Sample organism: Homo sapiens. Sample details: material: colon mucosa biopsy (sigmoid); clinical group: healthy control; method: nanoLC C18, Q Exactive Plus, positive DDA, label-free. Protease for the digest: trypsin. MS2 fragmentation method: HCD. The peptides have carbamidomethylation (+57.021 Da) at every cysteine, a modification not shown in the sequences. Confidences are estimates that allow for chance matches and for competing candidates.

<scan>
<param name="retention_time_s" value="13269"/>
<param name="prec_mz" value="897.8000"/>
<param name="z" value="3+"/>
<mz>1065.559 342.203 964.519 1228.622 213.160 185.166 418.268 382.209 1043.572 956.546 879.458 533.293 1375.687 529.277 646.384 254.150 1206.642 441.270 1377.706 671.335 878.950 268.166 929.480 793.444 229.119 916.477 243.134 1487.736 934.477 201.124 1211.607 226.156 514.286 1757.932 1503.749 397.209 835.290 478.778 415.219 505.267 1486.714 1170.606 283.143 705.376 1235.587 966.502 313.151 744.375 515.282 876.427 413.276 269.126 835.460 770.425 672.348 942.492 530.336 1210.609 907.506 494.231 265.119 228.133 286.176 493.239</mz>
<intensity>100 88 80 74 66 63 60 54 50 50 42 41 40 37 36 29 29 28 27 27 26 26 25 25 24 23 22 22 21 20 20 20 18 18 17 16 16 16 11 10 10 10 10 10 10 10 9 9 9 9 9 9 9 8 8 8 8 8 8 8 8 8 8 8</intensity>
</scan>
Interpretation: VLEVYTTQPGVQFYTGNFLDGTLK isolated at M+1, 0.90
Molecular formula: C125H188N28O38
Matched intensity: 69%
Backbone bonds with an ion: 14 of 23
Source protein: Galactose mutarotase (GALM, Q96C23)
Residues: 268-291
Protein's organism: Homo sapiens
Stretches of unproven order: V1-L2, Y5-T6, T7-Q8, P9-V11, G16-N17, G21-K24
Identified fragments:
1065.559 y10
342.203 b3
964.519 y9
1228.622 y11
213.160 b2
185.166 a2
418.268 y4
382.209 internal QPGV
879.458 y16++ 13C
533.293 y5
1375.687 y12
529.277 internal PGVQF
646.384 y6
254.150 internal PGV
441.270 b4
878.950 y16++
793.444 y7
229.119 internal EV
916.477 b8-H2O
243.134 internal LE
934.477 b8
201.124 y4-NH3++
1211.607 y11-NH3
1503.749 y13
505.267 internal LEVY
1486.714 y13-NH3
1170.606 b11-NH3
705.376 b6
515.282 y5-H2O
413.276 a4
1210.609 y11-H2O
265.119 internal YT
228.133 internal VQ